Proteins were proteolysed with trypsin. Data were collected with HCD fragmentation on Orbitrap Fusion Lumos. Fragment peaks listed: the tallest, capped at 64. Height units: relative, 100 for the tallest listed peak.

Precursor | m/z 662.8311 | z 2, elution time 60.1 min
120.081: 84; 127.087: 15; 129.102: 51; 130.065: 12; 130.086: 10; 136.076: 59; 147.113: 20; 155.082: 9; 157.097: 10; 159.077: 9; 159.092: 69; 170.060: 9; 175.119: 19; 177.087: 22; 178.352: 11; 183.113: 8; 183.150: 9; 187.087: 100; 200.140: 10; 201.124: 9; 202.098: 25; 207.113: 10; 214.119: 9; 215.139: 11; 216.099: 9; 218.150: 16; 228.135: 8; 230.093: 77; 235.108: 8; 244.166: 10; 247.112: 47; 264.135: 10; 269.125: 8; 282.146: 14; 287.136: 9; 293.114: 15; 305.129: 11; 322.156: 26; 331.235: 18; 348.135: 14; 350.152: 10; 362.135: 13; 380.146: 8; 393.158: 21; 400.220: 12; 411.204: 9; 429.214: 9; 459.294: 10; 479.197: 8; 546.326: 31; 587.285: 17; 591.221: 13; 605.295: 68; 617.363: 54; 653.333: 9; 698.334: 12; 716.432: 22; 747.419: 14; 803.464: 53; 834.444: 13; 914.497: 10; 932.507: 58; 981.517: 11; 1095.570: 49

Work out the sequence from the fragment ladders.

The neutral mass of the precursor (m/z 662.8311, 2+) is 1323.648 Da.

We read the y series from the C-terminus, starting from water plus a proton (19.018):
y1 147.113: +128.095 = K
y2 218.150: +71.037 = A
y3 331.235: +113.085 = L/I
y4 459.294: +128.059 = Q
y5 546.326: +87.032 = S
y6 617.363: +71.037 = A
y7 716.432: +99.069 = V
y8 803.464: +87.032 = S
y9 932.507: +129.043 = E
y10 1095.570: +163.063 = Y
Remainder from the last y ion to MH+: 229.08 = a gap that could be D + N

Stepping through the b ions from the N-terminus, beginning from a proton (1.007):
b? 230.093: +229.086 = a gap that could be D + N
b? 393.158: +163.065 = Y

Sequence with mass gaps: <229.086>YESVASQLAK. L stands for leucine or isoleucine, which have the same mass.

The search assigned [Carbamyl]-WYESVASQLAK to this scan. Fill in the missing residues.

229.086 Da is [Carbamyl]-W, whose residues add up to 229.085.
The peptide's calculated mass is 1323.646 Da.

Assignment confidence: 90%
Ions assigned: y1-H2O+ (129.102), y1-NH3+ (130.086), Y immonium (136.076), y1+ (147.113), AS internal (159.077), W immonium (159.092), y2-H2O+ (200.140), y2-NH3+ (201.124), a1+ (202.098), SQ internal (216.099), y2+ (218.150), b1+ (230.093), ASQ-H2O internal (269.125), ASQ internal (287.136), YE internal (293.114), y3+ (331.235), YES-H2O internal (362.135), YES internal (380.146), b2+ (393.158), ASQL internal (400.220), y4+ (459.294), y5+ (546.326), b4-H2O+ (591.221), y6+ (617.363), y7+ (716.432), y8+ (803.464), y9-H2O+ (914.497), y9+ (932.507), y10+ (1095.570)